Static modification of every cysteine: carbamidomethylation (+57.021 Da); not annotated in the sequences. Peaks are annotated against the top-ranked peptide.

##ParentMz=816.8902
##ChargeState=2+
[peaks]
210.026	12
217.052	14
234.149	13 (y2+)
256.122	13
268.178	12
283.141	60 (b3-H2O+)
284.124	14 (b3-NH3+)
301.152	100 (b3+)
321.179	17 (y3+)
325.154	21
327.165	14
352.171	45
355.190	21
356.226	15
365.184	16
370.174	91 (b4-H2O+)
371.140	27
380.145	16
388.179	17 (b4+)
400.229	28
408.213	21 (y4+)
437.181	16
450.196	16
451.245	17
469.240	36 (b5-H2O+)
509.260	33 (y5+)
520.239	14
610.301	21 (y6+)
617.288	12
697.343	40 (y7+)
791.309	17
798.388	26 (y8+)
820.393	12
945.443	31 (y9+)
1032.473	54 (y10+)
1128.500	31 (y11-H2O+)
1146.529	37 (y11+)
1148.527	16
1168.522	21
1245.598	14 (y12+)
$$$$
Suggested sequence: SVNSVNSFTSTTSSSK - 99%
Calculated monoisotopic mass: 1631.7639 Da; Mass error: +1.2 ppm; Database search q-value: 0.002; Precursor neutral mass: 1631.766 Da; Cleavage: one end was not made by the enzyme

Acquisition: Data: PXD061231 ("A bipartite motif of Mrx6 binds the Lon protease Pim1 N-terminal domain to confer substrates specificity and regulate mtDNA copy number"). Species of origin: Saccharomyces cerevisiae. Sample conditions: material: mitochondria. Proteins were cut into peptides with trypsin. The instrument was impact II. The peak lists were processed by MaxQuant, which moves fragments of known charge to their 1+ m/z.